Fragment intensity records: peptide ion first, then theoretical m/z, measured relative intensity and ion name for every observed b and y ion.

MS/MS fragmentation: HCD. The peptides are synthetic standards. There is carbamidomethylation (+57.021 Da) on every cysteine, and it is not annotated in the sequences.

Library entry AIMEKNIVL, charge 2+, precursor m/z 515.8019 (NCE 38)
132.1019[0.480] (y1); 185.1284[0.650] (b2); 231.1703[0.190] (y2);
316.1689[0.150] (b3); 445.2115[0.240] (b4); 573.3065[0.190] (b5);
586.3923[0.070] (y5); 687.3494[1.000] (b6); 800.4335[0.280] (b7);
846.4753[0.030] (y7)

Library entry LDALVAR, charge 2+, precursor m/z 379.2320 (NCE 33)
175.1190[1.000] (y1); 229.1183[0.200] (b2); 246.1561[0.090] (y2);
300.1554[0.120] (b3); 345.2245[0.190] (y3); 458.3085[0.230] (y4);
529.3456[0.470] (y5); 644.3726[0.420] (y6)

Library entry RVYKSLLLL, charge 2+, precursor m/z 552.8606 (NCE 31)
132.1019[0.100] (y1); 245.1860[0.510] (y2); 256.1768[0.030] (b2);
374.2292[0.210] (b6++); 419.2401[0.170] (b3); 430.7713[0.600] (b7++);
487.3133[0.380] (b8++); 547.3351[0.400] (b4); 634.3671[0.130] (b5);
747.4512[0.510] (b6); 860.5353[1.000] (b7); 973.6193[0.070] (b8)

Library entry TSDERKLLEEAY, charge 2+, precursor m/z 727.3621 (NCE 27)
182.0812[0.273] (y1); 189.0870[0.091] (b2); 253.1183[0.182] (y2);
536.7853[0.182] (b9++); 575.8088[0.364] (y9++); 601.3066[0.545] (b10++);
636.8251[1.000] (b11++); 717.3526[0.091] (b6); 830.4366[0.182] (b7);
943.5208[0.273] (b8); 1072.5634[0.182] (b9)

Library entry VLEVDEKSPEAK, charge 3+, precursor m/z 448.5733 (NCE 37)
147.1128[0.540] (y1); 213.1598[0.310] (b2); 218.1499[0.830] (y2);
222.6263[0.020] (y4++); 330.1898[0.060] (y6++); 342.2024[0.080] (b3);
347.1925[0.090] (y3); 394.7111[0.060] (y7++); 444.2453[1.000] (y4);
452.2245[0.140] (y8++); 501.7588[0.120] (y9++); 531.2773[0.740] (y5);
566.2800[0.060] (y10++); 622.8221[0.020] (y11++); 659.3723[0.290] (y6);
685.3403[0.020] (b6); 788.4149[0.220] (y7); 903.4418[0.410] (y8);
1002.5102[0.150] (y9); 1131.5529[0.050] (y10)

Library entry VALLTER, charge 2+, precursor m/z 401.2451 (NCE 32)
171.1128[0.400] (b2); 175.1190[0.250] (y1); 284.1969[0.060] (b3);
304.1616[0.040] (y2); 405.2092[0.420] (y3); 518.2933[0.680] (y4);
631.3774[1.000] (y5); 702.4145[0.730] (y6)

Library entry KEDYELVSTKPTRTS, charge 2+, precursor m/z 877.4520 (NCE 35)
258.1448[0.040] (b2); 373.1718[0.100] (b3); 439.2405[0.010] (y8++);
464.2463[0.020] (y4); 536.2351[0.030] (b4); 561.2991[0.260] (y5);
665.2777[0.060] (b5); 689.3940[0.090] (y6); 691.3698[0.020] (y12++);
748.8832[0.050] (y13++); 778.3618[0.080] (b6); 790.4418[0.120] (y7);
813.4045[0.030] (y14++); 877.4738[1.000] (y8); 964.4622[0.020] (b8);
976.5422[0.310] (y9); 1089.6262[0.220] (y10); 1193.6049[0.020] (b10);
1218.6688[0.120] (y11); 1381.7322[0.060] (y12); 1496.7592[0.040] (y13)

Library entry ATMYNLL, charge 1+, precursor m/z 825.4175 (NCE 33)
173.0921[0.370] (b2); 245.1860[0.407] (y2); 304.1326[0.852] (b3);
359.2289[0.111] (y3); 467.1959[0.481] (b4); 581.2388[0.667] (b5);
694.3229[1.000] (b6)

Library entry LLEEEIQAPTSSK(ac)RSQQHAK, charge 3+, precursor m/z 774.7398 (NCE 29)
147.1128[0.120] (y1); 218.1499[0.050] (y2); 227.1754[0.350] (b2);
355.2088[0.040] (y3); 356.2180[0.110] (b3); 485.2606[0.040] (b4);
614.3032[0.100] (b5); 698.8682[0.840] (y12++); 734.3868[0.630] (y13++);
734.8801[0.340] (b13++); 798.4161[0.820] (y14++); 854.9581[0.650] (y15++);
855.4458[0.240] (b7); 919.4794[0.640] (y16++); 984.0007[0.640] (y17++);
984.5052[0.330] (b17++); 1048.5220[1.000] (y18++); 1105.0640[0.110] (y19++);
1396.7291[0.050] (y12)

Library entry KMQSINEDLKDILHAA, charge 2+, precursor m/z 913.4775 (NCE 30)
260.1427[0.060] (b2); 298.1510[1.000] (y3); 388.2013[0.170] (b3);
411.2350[0.230] (y4); 475.2333[0.080] (b4); 524.3191[0.110] (y5);
588.3174[0.210] (b5); 639.3461[0.170] (y6); 651.8215[0.120] (b11++);
702.3604[0.110] (b6); 708.3636[0.070] (b12++); 767.4410[0.180] (y7);
783.9097[0.150] (y14++); 831.4029[0.050] (b7); 833.4351[0.630] (b14++);
849.4300[0.160] (y15++); 868.9536[0.580] (b15++); 880.5251[0.100] (y8);
946.4299[0.150] (b8); 995.5520[0.110] (y9); 1059.5139[0.050] (b9);
1124.5946[0.060] (y10); 1238.6376[0.200] (y11); 1351.7216[0.050] (y12);
1415.7198[0.080] (b12); 1438.7537[0.050] (y13); 1528.8040[0.060] (b13)

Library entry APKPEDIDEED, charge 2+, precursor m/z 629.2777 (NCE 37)
134.0448[1.000] (y1); 169.0972[0.342] (b2); 263.0874[0.237] (y2);
297.1921[0.474] (b3); 319.6609[0.079] (b6++); 433.7163[0.211] (b8++);
523.2875[0.105] (b5); 638.3144[0.447] (b6); 751.3985[0.342] (b7);
866.4254[0.447] (b8); 995.4680[0.368] (b9)

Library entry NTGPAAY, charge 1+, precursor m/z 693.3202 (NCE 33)
182.0812[0.090] (y1); 216.0979[0.610] (b2); 253.1183[0.280] (y2);
370.1721[0.100] (b4); 421.2082[1.000] (y4); 441.2092[0.150] (b5);
478.2296[0.370] (y5); 512.2463[0.160] (b6)

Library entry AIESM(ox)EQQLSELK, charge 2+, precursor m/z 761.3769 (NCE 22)
147.1128[0.300] (y1); 185.1284[0.500] (b2); 260.1969[0.300] (y2);
314.1711[0.400] (b3); 389.2395[0.300] (y3); 476.2715[0.900] (y4);
548.2385[0.100] (b5); 589.3555[0.300] (y5); 604.7950[0.400] (y10++);
669.3163[1.000] (y11++); 677.2811[0.100] (b6); 717.4141[0.300] (y6);
805.3397[0.200] (b7); 845.4727[0.300] (y7); 933.3982[0.200] (b8);
974.5153[0.400] (y8); 1046.4823[0.400] (b9); 1121.5507[0.200] (y9);
1133.5143[0.100] (b10); 1208.5828[0.800] (y10); 1262.5569[0.100] (b11);
1337.6254[0.400] (y11); 1375.6410[0.100] (b12)

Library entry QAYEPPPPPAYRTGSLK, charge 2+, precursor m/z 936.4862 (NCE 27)
200.1030[0.048] (b2); 363.1663[0.063] (b3); 492.2089[0.127] (b4);
545.3062[0.016] (y10++); 589.2617[0.032] (b5); 593.8326[0.143] (y11++);
642.3589[0.095] (y12++); 686.3144[0.032] (b6); 690.8853[1.000] (y13++);
755.4066[0.048] (y14++); 836.9383[0.032] (y15++); 872.4568[0.016] (y16++);
1089.6051[0.032] (y10); 1186.6578[0.079] (y11); 1283.7107[0.111] (y12);
1380.7634[0.254] (y13)